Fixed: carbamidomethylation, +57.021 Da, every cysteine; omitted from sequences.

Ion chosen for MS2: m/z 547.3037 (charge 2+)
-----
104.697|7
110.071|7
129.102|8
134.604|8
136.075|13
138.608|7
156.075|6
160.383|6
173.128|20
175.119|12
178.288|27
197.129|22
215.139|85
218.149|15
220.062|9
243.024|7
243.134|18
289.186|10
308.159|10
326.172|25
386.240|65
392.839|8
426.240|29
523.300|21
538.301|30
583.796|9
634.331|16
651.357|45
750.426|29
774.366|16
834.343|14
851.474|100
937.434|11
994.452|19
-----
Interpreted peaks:
immonium H: 110.071
y1-H2O: 129.102
a2: 215.139
y2: 218.149
b2: 243.134
y3: 289.186
b3-H2O: 326.172
y4: 386.240
y8 2+: 426.240
y5: 523.300
p-H2O 2+: 538.301
y6-NH3: 634.331
y6: 651.357
y7: 750.426
y8: 851.474
What it could be:
#1 EITVQHPAAK	99%
Chemical formula: C48H80N14O15; Monoisotopic mass: 1092.5928 Da; Error: +0.1 ppm; Bonds covered: 7 of 9; Protein's organism: Drosophila melanogaster; Observed mass: 1092.593 Da; Residues whose order the peaks leave open: E1-I2, A9-K10

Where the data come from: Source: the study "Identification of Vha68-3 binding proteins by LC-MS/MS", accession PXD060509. The biological source of the sample is Drosophila melanogaster. Conditions of this sample: strain: S2 cell line; material: cells; extract: anti-HA immunoprecipitate, in-gel digest. Peptides were produced with trypsin as the protease. Analysis was carried out on Orbitrap Fusion Lumos. Charge deconvolution was applied to those fragments whose charge was readable.